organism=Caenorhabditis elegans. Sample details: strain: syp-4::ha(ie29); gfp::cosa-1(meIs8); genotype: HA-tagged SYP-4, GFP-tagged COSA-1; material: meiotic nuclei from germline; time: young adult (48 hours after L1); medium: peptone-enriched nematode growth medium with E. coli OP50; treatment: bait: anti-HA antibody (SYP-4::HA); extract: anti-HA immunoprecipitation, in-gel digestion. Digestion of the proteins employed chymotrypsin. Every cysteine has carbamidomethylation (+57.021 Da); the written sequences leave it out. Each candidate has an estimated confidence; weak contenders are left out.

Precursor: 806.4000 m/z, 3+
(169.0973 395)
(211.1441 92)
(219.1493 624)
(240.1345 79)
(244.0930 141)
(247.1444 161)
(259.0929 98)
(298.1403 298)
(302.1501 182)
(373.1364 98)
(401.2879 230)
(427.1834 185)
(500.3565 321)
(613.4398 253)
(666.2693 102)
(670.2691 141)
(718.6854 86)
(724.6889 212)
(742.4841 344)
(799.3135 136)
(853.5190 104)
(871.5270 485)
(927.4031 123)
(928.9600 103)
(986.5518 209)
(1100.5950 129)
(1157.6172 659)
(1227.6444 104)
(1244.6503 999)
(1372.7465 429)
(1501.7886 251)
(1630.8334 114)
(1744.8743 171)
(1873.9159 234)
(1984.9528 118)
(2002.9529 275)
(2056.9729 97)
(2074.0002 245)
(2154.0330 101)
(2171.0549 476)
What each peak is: int(PA) = 169.0973 | a2 = 219.1493 | int(EN) = 244.0930 | b2 = 247.1444 | int(EE) = 259.0929 | int(PAE) = 298.1403 | int(EEN) = 373.1364 | y3 = 401.2879 | int(PAEE) = 427.1834 | y4 = 500.3565 | y5 = 613.4398 | int(PAEENE) = 670.2691 | y6 = 742.4841 | y7-18 = 853.5190 | y7 = 871.5270 | y8 = 986.5518 | y9 = 1100.5950 | y10 = 1157.6172 | y11 = 1244.6503 | y12 = 1372.7465 | y13 = 1501.7886 | y14 = 1630.8334 | y15 = 1744.8743 | y16 = 1873.9159 | y17-18 = 1984.9528 | y17 = 2002.9529 | y18-17 = 2056.9729 | y18 = 2074.0002 | y19-17 = 2154.0330 | y19 = 2171.0549
Interpretation: VFPAEENEEKSGNDEEIVRIL - confident, 99%
Modifications: none; Formula: C104H165N27O39; Calculated mass: 2416.1758 Da; Mass error: +1.0 ppm; Bonds covered: 17 of 20; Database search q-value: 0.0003; Neutral mass: 2416.178 Da